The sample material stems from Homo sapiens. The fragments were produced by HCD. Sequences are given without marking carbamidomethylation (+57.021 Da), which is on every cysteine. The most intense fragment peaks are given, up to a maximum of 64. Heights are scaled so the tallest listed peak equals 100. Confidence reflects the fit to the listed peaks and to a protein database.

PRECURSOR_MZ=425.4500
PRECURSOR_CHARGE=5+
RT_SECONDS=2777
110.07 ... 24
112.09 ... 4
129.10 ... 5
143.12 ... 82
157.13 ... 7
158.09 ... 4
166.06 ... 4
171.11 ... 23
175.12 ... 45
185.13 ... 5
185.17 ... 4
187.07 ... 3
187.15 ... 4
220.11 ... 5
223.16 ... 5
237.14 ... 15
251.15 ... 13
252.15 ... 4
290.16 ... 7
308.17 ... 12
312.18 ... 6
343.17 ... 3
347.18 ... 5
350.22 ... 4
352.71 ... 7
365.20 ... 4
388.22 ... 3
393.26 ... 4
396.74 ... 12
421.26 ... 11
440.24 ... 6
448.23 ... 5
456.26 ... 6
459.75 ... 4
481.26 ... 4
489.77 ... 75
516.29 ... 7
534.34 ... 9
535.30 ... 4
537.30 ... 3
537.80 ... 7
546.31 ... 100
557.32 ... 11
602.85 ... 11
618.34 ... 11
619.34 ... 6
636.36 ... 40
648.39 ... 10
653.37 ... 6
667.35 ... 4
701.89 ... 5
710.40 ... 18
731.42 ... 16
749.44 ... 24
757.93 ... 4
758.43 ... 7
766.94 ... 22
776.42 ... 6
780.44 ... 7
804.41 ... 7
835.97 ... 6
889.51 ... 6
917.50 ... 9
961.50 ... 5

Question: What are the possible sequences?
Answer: AVLAVHLNTLLGERPVQHR (99%)

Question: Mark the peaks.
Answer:
546.31  y_9++
143.12  a_2
489.77  y_8++
175.12  y_1
636.36  y_5
110.07  Imm-H
171.11  b_2
766.94  y_13++
710.40  y_12++
237.14  internal VH
251.15  internal HL
308.17  internal AVH
396.74  y_6++
421.26  internal LAVH
557.32  y_14+++
602.85  y_10++
157.13  internal LA-CO
537.80  y_9-NH3++
758.43  y_13-NH3++
440.24  y_3
456.26  internal LGER
312.18  y_2
653.37  y_11++
619.34  y_5-NH3
701.89  y_12-NH3++
961.50  y_8-NH3
223.16  internal HL-CO
185.13  internal LA
481.26  y_8-NH3++
350.22  internal VHL
112.09  Imm-R-NH3
757.93  y_13-H2O++
158.09  y_1-NH3
365.20  internal HLN
537.30  y_9-H2O++
343.17  internal GER
388.22  y_6-NH3++
187.07  internal GE

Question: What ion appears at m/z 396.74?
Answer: m/z 396.74 represents y_6++, namely the last 6 residues (RPVQHR), charge 2+.

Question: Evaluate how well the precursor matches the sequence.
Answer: Theory gives m/z 425.4497; the error is then +0.6 ppm.